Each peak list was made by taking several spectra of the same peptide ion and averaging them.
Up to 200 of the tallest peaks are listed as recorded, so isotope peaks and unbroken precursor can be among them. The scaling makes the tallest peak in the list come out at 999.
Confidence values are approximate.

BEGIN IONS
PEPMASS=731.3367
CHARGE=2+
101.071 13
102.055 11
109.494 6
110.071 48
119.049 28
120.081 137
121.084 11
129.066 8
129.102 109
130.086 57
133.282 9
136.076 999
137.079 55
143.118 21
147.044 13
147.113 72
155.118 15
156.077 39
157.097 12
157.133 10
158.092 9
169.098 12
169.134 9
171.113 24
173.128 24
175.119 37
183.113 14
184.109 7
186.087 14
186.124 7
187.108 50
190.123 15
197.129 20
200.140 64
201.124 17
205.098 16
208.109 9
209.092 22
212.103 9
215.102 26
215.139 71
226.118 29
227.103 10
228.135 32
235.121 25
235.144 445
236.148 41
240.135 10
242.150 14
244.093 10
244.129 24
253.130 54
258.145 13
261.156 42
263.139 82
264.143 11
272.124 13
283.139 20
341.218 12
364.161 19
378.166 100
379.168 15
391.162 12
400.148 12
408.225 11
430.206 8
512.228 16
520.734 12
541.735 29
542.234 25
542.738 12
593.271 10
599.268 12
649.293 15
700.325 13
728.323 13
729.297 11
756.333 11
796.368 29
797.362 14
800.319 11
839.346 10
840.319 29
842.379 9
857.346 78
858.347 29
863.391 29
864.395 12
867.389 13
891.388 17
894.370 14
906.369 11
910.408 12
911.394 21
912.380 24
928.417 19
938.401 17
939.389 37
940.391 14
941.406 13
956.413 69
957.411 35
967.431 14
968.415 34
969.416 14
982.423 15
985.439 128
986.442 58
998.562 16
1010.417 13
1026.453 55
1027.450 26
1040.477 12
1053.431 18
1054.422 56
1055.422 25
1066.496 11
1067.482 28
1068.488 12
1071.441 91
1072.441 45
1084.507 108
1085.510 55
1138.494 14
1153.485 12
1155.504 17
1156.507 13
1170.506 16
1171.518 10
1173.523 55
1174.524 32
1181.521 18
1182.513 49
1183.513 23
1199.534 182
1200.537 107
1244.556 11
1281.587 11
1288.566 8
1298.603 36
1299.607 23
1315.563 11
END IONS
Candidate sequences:
1. YVDVGATYYFNK, carrying a sodium ion in place of a proton (+21.982 Da) at an undetermined site (prob. 99%)
Peak identities:
- 147.113: y1
- 261.156: y2
- 408.225: y3
- 1199.534: y10
- 1298.603: y11
- 263.139: b2
- 400.148: b3
- 728.323: b7
- 891.388: b8
- 1315.563: b11
- 129.102: y1-H2O
- 130.086: y1-NH3
- 244.129: y2-NH3
- 1181.521: y10-H2O
- 1182.513: y10-NH3
- 1281.587: y11-NH3
- 235.144: a2
- 700.325: a7
- 863.391: a8
- 101.071: internal-GA-CO
- 129.066: internal-GA
- 157.097: internal-VG
- 228.135: internal-VGA
- 120.081: F immonium
- 136.076: Y immonium
- 121.084: F immonium isotope
- 137.079: Y immonium isotope
- 236.148: a2 isotope
- 264.143: b2 isotope
- 864.395: a8 isotope
- 1183.513: y10-NH3 isotope
- 1200.537: y10 isotope
- 1299.607: y11 isotope

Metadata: The specimen is from Escherichia coli. Note that fragmentation was by HCD.